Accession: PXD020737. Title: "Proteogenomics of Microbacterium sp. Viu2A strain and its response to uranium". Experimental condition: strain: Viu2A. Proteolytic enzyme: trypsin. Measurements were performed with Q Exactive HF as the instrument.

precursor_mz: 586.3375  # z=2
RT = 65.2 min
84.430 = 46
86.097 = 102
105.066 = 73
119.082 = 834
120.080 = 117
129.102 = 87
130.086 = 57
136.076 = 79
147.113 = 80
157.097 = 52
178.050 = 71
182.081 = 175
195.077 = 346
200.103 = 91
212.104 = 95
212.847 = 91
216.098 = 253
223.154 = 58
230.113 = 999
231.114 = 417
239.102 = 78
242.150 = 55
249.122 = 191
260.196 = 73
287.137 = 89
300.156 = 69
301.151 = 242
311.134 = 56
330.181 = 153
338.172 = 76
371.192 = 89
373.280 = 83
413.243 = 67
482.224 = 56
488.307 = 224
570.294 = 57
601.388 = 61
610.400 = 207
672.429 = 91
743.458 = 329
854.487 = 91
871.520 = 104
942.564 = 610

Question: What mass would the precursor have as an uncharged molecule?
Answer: 1170.660 Da. Working: subtract the proton mass 1.00728 from the m/z, then multiply by 2.

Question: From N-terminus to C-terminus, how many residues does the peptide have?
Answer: The peptide is 11 residues long.

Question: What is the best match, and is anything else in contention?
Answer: TQAQAAIDLIK
Confidence in the match: secure
Close rivals: n/a

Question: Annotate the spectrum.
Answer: 86.097 is immonium L/I | 129.102 is y1-H2O | 130.086 is y1-NH3 | 147.113 is y1 | 200.103 is internal QA | 212.104 is b2-H2O | 230.113 is b2 | 260.196 is y2 | 300.156 is internal AID | 301.151 is b3 | 371.192 is internal AAID | 373.280 is y3 | 488.307 is y4 | 601.388 is y5 | 672.429 is y6 | 871.520 is y8 | 942.564 is y9

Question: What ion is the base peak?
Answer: m/z 230.113, ion b2, the first 2 residues (TQ), charge 1+.

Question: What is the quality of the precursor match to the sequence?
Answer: Theory gives m/z 586.3377; the error is then -0.3 ppm.

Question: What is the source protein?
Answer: Phosphate ABC transporter substrate-binding protein PstS (pstS, A0ACD4B4D9, Microbacterium maritypicum), residues 358 to 368.